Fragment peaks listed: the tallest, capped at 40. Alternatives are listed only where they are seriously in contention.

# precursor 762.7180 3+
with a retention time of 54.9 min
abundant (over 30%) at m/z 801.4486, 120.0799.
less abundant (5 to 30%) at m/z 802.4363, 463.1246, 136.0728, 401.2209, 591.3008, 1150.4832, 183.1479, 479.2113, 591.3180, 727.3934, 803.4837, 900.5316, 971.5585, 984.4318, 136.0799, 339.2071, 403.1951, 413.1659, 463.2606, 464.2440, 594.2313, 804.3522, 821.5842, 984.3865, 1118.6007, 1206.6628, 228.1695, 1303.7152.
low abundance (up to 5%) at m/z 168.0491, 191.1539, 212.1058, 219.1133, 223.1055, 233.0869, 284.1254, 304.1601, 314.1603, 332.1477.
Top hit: YSVEDLNYPSFAVPLQTASGK, probability 90%
Mods: none
Monoisotopic mass: 2285.1216 Da
Bond coverage: 9 of 20
Neutral mass: 2285.132 Da
Residues whose order the peaks leave open: Y1-E4, L6-Y8, P9-S10, P14-L15, T17-K21
Explained peaks: 120.0799 immonium F; 136.0728 immonium Y; 219.1133 int. FA; 223.1055 a2+; 233.0869 b2-H2O+; 332.1477 b3-H2O+; 339.2071 int. PLQ; 401.2209 y8++; 403.1951 int. PSFA; 463.2606 y5+; 479.2113 b4+; 591.3180 y6+; 594.2313 b5+; 801.4486 y8+; 804.3522 b7-NH3+; 900.5316 y9+; 971.5585 y10+; 984.4318 b8+; 1118.6007 y11+; 1150.4832 b10-H2O+

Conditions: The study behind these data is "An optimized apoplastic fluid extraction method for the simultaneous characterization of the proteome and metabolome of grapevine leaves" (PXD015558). The sample material stems from Vitis vinifera. Sample conditions: material: leaf apoplastic fluid; extract: apoplastic proteins, methanol/ammonium acetate precipitated, in-gel trypsin digest. For digestion, trypsin was used. Which instrument? TripleTOF 6600.